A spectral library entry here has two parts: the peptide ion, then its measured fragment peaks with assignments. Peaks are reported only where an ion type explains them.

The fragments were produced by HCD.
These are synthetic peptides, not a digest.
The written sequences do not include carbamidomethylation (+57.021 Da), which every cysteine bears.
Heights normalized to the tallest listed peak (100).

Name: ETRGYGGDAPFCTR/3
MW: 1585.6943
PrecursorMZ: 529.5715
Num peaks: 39
120.0810 3 immonium F
136.0757 2 immonium Y
173.0557 2 int. GD
175.1188 2 y1
217.1333 4 int. PF-CO
230.0769 5 int. GGD
244.0925 1 int. GDA
245.1282 2 int. PF
276.1660 3 y2
301.1128 1 int. GGDA
323.6512 3 b6-H2O^2
340.6625 100 y5^2
352.1617 3 b7-H2O^2
376.1817 7 y6^2
409.6743 4 b8-H2O^2
418.6796 9 b8^2
426.2072 1 b4-H2O
436.1963 18 y3
445.1931 5 b9-H2O^2
454.1979 4 b9^2
502.7256 1 b10^2
523.5706 2 prec-H2O^3
523.9037 2 prec-H2O^3 iso1
583.2653 36 y4
589.2723 9 b5-H2O
607.2823 2 b5
646.2930 6 b6-H2O
663.2953 2 y5-NH3
664.3041 3 b6
680.3181 93 y5
703.3145 5 b7-H2O
721.3274 3 b7
751.3562 5 y6
818.3424 12 b8-H2O
836.3528 50 b8
866.3788 1 y7
879.3940 2 a9
889.3796 8 b9-H2O
907.3900 34 b9
P(correct): 99%

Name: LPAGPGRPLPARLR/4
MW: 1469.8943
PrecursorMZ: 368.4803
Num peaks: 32
112.0869 12 immonium R-NH3
127.0867 16 int. GP-CO
129.0657 8 int. AG
141.1022 47 int. PA-CO
155.0815 13 int. GP
169.0970 18 int. PA
175.1187 37 y1
183.1489 20 a2
211.1434 8 b2
226.1186 7 int. PAG
288.2026 10 y2
298.1874 11 y5-NH3^2
306.7001 15 y5^2
311.1808 7 int. PGR
378.2405 20 y10^3
397.2476 48 y11^3
411.7686 45 y7^2
420.9260 100 y12^3
481.3039 6 y8-NH3^2
498.3168 10 y4-NH3
509.8159 45 y9-NH3^2
535.3326 6 int. PLPAR
558.3439 27 y10-NH3^2
586.8541 43 y11-NH3^2
595.3671 53 y11^2
612.3913 16 y5
621.3820 7 a7
622.3760 37 y12-NH3^2
630.8851 21 y12^2
649.3804 7 b7
805.5052 30 y7-NH3
822.5301 15 y7
P(correct): 99%

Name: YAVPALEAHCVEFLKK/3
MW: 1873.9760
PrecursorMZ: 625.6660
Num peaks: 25
120.0809 5 immonium F
129.1021 12 y1-H2O
136.0760 13 immonium Y
147.1129 5 y1
169.1335 3 int. VP-CO
171.1125 3 int. AV
185.1287 2 int. AL
197.1283 4 int. VP
201.1235 3 int. VE-CO
207.1126 12 a2
229.1175 2 int. VE
235.1076 44 b2
334.1758 9 b3
514.6102 17 y13^3
547.6333 5 y14^3
619.9875 5 prec-NH3^3
687.3690 4 y11^2
722.8839 6 y12^2
762.3985 3 y13-H2O^2
771.4105 100 y13^2
820.9438 17 y14^2
856.4697 5 y15^2
856.9644 7 y15^2 iso1
923.5024 2 y7
1060.5526 3 y8
P(correct): 99%

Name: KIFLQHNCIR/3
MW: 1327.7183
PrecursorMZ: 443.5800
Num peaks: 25
101.0704 13 immonium Q
110.0714 94 immonium H
112.0863 13 immonium R-NH3
120.0809 100 immonium F
133.0425 8 immonium C(cam)
158.0924 18 y1-NH3
175.1188 90 y1
233.1647 62 int. IF-CO
242.1482 11 int. LQ
242.1845 8 b2
252.1083 8 int. HN
261.1592 36 int. IF
275.0793 8 int. NC
288.2021 13 y2
350.1720 30 y5^2
405.6905 26 y6-NH3^2
448.2333 24 y3
544.2691 10 y8^2
545.2541 15 y4-NH3
562.2753 76 y4
682.3073 9 y5-NH3
699.3361 72 y5
810.3738 27 y6-NH3
827.3922 41 y6
940.4819 18 y7
P(correct): 99%

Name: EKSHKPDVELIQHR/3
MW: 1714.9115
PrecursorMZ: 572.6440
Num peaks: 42
110.0714 34 immonium H
175.1192 52 y1
197.1029 9 int. SH-CO
213.0867 22 int. PD
225.0982 62 int. SH
240.1340 33 b2-H2O
243.1333 8 int. EL
266.1603 23 int. HK
277.1668 8 y4^2
295.1500 10 y2-NH3
333.7062 6 y5^2
345.1747 8 b3
353.1927 18 int. KSH
389.2206 7 y6-H2O^2
402.7034 24 b7-H2O^2
423.2102 13 y3-NH3
440.2363 84 y3
447.7559 7 y7^2
452.2372 15 b8-H2O^2
454.2389 7 a4
461.2439 7 b8^2
464.2262 17 b4-H2O
482.2348 7 b4
525.7633 7 b9^2
536.2961 11 y4-NH3
553.3200 100 y4
553.8004 11 y9^2
566.6411 7 prec-H2O^3
592.3210 21 b5-H2O
610.3342 11 b5
617.8490 9 y10^2
666.4042 81 y5
777.4357 11 y6-H2O
778.4220 7 y6-NH3
795.4467 60 y6
804.4014 10 b7-H2O
894.5144 30 y7
1009.5434 14 y8
1032.5101 7 b9-H2O
1089.5671 7 y9-NH3
1106.5946 77 y9
1234.6818 7 y10
P(correct): 99%